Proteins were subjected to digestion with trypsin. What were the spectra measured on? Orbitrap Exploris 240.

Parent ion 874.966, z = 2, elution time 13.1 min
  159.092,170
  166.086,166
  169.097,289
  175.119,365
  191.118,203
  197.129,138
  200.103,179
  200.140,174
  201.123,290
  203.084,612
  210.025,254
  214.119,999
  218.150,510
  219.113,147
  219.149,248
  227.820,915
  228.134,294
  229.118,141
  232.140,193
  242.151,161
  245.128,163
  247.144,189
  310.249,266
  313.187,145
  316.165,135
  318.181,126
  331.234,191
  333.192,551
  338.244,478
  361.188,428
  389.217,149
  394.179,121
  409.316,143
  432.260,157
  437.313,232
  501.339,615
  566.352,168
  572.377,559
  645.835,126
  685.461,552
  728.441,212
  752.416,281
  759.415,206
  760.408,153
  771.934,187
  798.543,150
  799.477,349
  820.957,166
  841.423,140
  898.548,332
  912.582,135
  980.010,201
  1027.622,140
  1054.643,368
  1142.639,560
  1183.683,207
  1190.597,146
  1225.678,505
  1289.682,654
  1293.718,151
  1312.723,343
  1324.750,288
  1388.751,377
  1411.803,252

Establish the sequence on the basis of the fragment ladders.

Given a precursor m/z of 874.966 and a charge of 2+, the neutral mass equals 1747.917 Da.

The y-ion series, read from the C-terminus, with a start of 19.018 (water plus a proton):
y2 218.150: +199.132 = a gap that could be A + K
y3 331.234: +113.084 = L/I
y5 501.339: +170.105 = a gap that could be A + V, or G + L/I
y6 572.377: +71.038 = A
y7 685.461: +113.084 = L/I
y8 798.543: +113.082 = L/I
y9 912.582: +114.039 = N
y10 1027.622: +115.040 = D
y11 1142.639: +115.017 = D
y12 1289.682: +147.043 = M(+15.99)
y13 1388.751: +99.069 = V
The whole peptide (MH+) lies 360.17 above the last y ion, matching residues left unassigned

b ladder (N-terminus first), start = proton (1.007):
b ion 214.119: +213.112 = a gap that could be G + R, or N + V
b ion 361.188: +147.069 = F

These steps get as far as <gap 213.112>FVM(+15.99)DDNLLA<gap 170.105>L<gap 199.132>, leaving the gaps open. I and L are not distinguished.

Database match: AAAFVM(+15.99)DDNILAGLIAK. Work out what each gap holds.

213.112 Da is AAA, whose residues add up to 213.111.
170.105 Da is GL, whose residues add up to 170.106.
199.132 Da is AK, whose residues add up to 199.132.
Total: 1747.918 Da calculated, 1747.917 Da from the precursor.

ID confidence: secure
Interpreted peaks: 218.150 is y2 +AK, 331.234 is y3 +I, 501.339 is y5 +GL, 572.377 is y6 +A, 685.461 is y7 +L, 798.543 is y8 +I, 912.582 is y9 +N, 1027.622 is y10 +D, 1142.639 is y11 +D, 1289.682 is y12 +M(+15.99), 1388.751 is y13 +V, 214.119 is b3 +AAA, 361.188 is b4 +F, 200.140 is y2-H2O, 201.123 is y2-NH3, 1225.678 is y12-CH4SO, 1324.750 is y13-CH4SO, 759.415 is y14-H2O^2+, 333.192 is a4, 242.151 is int LAG, 318.181 is int AFV, 389.217 is int AAFV, 394.179 is int FVM(+15.99)